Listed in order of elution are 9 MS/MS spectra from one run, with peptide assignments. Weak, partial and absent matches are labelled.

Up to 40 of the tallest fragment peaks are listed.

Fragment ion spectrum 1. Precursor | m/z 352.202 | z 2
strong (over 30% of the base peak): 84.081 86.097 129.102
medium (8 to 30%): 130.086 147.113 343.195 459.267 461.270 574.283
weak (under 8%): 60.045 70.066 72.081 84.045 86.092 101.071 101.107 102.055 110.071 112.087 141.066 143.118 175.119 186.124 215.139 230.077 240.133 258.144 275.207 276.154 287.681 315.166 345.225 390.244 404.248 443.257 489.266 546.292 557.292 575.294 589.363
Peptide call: unidentified

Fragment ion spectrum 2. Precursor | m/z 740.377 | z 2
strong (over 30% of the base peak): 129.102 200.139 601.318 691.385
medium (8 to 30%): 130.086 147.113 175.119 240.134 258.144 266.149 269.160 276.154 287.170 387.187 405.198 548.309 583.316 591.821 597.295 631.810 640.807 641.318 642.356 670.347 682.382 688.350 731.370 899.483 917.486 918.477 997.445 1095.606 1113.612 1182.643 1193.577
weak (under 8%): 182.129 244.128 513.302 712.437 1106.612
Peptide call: AKSPVTKS[+79.9663]PVEEK
Confidence: 90%
Alternatives: AKSPVT[+79.9663]KSPVEEK (5%)
Localization is not certain.
Molecular formula: C61H107N16O24P
Residues whose order the peaks leave open: A1-K2, P4-V5, T6-K7, P9-V10
Peak assignments, assuming the first:
mz,ion
147.113,y1
276.154,y2
405.198,y3
601.318,y5
997.445,y8
1193.577,y10
597.295,y10 2+
640.807,y11 2+
200.139,b2
287.170,b3
712.437,b7
129.102,y1-H2O
130.086,y1-NH3
258.144,y2-H2O
387.187,y3-H2O
583.316,y5-H2O
670.347,y6-H3PO4
899.483,y8-H3PO4
1095.606,y10-H3PO4
548.309,y10-H3PO4 2+
1182.643,y11-H3PO4
591.821,y11-H3PO4 2+
631.810,y11-H2O 2+
182.129,b2-H2O
269.160,b3-H2O
1106.612,b11-H3PO4
691.385,p-H3PO4 2+
731.370,p-H2O 2+

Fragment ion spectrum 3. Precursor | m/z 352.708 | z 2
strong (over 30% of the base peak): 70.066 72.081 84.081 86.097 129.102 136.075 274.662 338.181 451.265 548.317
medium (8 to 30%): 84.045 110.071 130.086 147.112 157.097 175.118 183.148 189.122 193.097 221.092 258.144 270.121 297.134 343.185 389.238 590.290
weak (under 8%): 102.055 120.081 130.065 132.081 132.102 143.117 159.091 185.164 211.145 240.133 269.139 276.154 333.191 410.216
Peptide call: unidentified

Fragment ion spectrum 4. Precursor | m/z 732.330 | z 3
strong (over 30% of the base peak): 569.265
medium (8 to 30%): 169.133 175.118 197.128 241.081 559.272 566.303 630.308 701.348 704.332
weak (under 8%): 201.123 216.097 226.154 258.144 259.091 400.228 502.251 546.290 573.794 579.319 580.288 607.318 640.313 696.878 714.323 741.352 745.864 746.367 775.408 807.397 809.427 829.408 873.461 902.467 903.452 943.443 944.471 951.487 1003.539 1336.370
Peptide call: [+42.0106]-SELNTKTS[+79.9663]PATNQAAGPEEK
Confidence: 55%
Alternatives: [+42.0106]-SELNTKTSPAT[+79.9663]NQAAGPEEK (25%)
Localization is not certain.
Peak assignments, assuming the first:
mz,ion
502.251,y4
559.272,y5
630.308,y6
701.348,y7
829.408,y8
943.443,y9
259.091,b2
258.144,y2-H2O
241.081,b2-H2O
569.265,b5-H2O
216.097,int(NT)

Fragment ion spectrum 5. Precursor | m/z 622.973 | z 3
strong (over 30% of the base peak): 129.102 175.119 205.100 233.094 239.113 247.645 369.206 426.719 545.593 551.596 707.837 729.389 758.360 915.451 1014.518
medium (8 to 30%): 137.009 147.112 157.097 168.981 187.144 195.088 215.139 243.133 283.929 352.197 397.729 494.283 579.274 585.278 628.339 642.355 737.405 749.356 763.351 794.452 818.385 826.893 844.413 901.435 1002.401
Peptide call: ITHTGQVYDDKDYRR
Confidence: 99%
Alternatives: n/a
Molecular formula: C80H123N25O27
Residues whose order the peaks leave open: G5-D9, D10-D12, Y13-R14
Peak assignments:
mz,ion
175.119,y1
494.283,y3
247.645,y3 2+
426.719,y6 2+
707.837,y11 2+
758.360,y12 2+
826.893,y13 2+
551.596,y13 3+
585.278,y14 3+
215.139,b2
352.197,b3
749.356,y12-H2O 2+
818.385,y13-NH3 2+
187.144,a2
239.113,int(TH)

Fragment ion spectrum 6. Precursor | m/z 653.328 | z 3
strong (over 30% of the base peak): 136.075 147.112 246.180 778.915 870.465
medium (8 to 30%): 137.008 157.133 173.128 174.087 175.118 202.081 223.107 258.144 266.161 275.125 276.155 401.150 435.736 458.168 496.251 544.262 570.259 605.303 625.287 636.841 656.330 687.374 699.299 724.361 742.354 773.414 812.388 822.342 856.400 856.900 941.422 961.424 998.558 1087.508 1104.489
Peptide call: unidentified

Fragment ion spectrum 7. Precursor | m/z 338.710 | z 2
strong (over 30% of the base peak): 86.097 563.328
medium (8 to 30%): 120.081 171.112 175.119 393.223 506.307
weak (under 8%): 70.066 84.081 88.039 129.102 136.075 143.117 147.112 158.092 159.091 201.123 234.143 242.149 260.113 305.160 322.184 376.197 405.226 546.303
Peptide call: unidentified

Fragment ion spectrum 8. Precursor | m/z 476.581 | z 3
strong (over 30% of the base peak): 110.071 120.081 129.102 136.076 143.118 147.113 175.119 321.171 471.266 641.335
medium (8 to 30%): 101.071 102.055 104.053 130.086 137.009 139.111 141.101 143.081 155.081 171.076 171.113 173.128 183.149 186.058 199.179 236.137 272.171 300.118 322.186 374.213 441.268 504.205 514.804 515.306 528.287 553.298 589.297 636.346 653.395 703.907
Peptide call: unknown

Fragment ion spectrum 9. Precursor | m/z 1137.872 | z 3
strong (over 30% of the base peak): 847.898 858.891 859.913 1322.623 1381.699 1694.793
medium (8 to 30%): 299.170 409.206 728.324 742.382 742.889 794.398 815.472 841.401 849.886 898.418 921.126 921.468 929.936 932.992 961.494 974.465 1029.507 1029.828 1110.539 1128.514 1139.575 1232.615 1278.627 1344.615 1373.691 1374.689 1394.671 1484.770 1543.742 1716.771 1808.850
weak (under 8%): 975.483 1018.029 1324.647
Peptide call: no confident match

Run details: The study covers Macaca mulatta and Rattus norvegicus. The digest was prepared with trypsin. The peptides were measured on Q Exactive.